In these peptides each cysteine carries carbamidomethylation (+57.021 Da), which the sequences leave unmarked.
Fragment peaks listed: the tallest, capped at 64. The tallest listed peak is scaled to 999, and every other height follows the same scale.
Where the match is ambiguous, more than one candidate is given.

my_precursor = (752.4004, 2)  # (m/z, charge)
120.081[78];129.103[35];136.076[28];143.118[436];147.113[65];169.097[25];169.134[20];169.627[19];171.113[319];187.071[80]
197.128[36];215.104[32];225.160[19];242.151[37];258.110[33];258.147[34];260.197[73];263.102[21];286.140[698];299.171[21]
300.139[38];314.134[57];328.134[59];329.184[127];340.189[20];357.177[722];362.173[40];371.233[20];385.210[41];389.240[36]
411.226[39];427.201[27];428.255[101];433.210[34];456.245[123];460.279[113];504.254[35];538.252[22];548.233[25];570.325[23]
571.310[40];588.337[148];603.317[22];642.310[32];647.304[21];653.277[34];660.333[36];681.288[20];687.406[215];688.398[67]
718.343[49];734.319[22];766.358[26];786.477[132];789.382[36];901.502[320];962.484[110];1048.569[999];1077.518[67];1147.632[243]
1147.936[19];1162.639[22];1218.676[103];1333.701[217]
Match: AVDAVFDVVQAELK, 0.90
Modifications: none; Elemental formula: C68H110N16O22; Precursor error: -7.8 ppm; Share of listed intensity explained: 85%; Bonds covered: 12 of 13; Observed mass: 1502.786 Da; Residues the ladder does not order: A1-V2
Assigned peaks:
120.081[78] (Imm-F);129.103[35] (y1-18);136.076[28] (?);143.118[436] (a2);147.113[65] (y1);169.097[25] (?);169.134[20] (?);169.627[19] (?);171.113[319] (b2);187.071[80] (int. DA)
197.128[36] (?);215.104[32] (int. VD);225.160[19] (?);242.151[37] (?);258.110[33] (?);258.147[34] (a3);260.197[73] (y2);263.102[21] (int. FD);286.140[698] (b3);299.171[21] (int. VQA)
300.139[38] (?);314.134[57] (?);328.134[59] (?);329.184[127] (a4);340.189[20] (?);357.177[722] (b4);362.173[40] (int. VFD);371.233[20] (y3-18);385.210[41] (int. VDAV);389.240[36] (y3)
411.226[39] (?);427.201[27] (?);428.255[101] (a5);433.210[34] (int. DAVF);456.245[123] (b5);460.279[113] (y4);504.254[35] (?);538.252[22] (?);548.233[25] (?);570.325[23] (y5-18)
571.310[40] (y5-17);588.337[148] (y5);603.317[22] (b6);642.310[32] (?);647.304[21] (?);653.277[34] (?);660.333[36] (?);681.288[20] (?);687.406[215] (y6);688.398[67] (?)
718.343[49] (b7);734.319[22] (?);766.358[26] (?);786.477[132] (y7);789.382[36] (?);901.502[320] (y8);962.484[110] (?);1048.569[999] (y9);1077.518[67] (?);1147.632[243] (y10)
1147.936[19] (?);1162.639[22] (?);1218.676[103] (y11);1333.701[217] (y12)

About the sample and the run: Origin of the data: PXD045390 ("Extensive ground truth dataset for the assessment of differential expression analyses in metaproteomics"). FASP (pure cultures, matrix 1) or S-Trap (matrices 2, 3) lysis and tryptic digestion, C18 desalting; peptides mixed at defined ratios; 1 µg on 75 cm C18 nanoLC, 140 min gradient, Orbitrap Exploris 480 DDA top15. The digest was prepared with trypsin. Instrument: Orbitrap Exploris 480; fragmentation: HCD.